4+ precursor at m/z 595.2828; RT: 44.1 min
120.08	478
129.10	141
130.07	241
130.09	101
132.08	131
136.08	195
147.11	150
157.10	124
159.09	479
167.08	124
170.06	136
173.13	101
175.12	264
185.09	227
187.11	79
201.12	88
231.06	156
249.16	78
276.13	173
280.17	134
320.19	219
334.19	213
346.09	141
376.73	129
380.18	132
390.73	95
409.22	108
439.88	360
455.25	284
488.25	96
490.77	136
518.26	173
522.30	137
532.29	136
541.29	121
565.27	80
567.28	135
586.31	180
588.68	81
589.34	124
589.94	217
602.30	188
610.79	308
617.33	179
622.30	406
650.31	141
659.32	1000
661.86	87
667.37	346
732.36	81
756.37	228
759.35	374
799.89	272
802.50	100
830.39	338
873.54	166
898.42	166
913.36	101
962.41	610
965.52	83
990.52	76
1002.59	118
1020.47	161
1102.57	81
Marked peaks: 175.12 [y1], 565.27 [y4], 622.30 [y5], 759.35 [y6], 380.18 [y6++], 830.39 [y7], 1020.47 [y8], 567.28 [y9++], 610.79 [y10++], 659.32 [y11++], 439.88 [y11+++], 276.13 [b2], 518.26 [b4], 617.33 [b5], 732.36 [b6], 962.41 [b8], 650.31 [y11-H2O++], 898.42 [b16-H2O++], 589.34 [a5], 157.10 [int PS-CO], 167.08 [int PS-H2O], 173.13 [int SL-CO], 185.09 [int PS], 201.12 [int SL], 231.06 [int DD], 346.09 [int DDD], 488.25 [int PSLW(+3.99)], 120.08 [Imm-F], 159.09 [Imm-W]
Call: KM(+15.99)EIVDDDVPSLW(+3.99)AHGFQDR
Conf.: probable, 90%
Chemical formula: C103H156N28O35S; Mass error: +0.5 ppm; Backbone bonds with an ion: 14 of 19; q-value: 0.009; Protein match: Beta-crystallin B3 (CRYBB3, P19141); Neutral mass: 2377.102 Da; Order not shown by the fragments: K1-M2, E3-I4, F17-D19

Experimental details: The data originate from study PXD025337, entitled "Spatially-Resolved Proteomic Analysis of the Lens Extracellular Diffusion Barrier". Taxon: Bos taurus. Recorded for this sample: material: lens cortex (laser capture microdissected). Digestion of the proteins employed trypsin. Setup: Q Exactive Plus, HCD.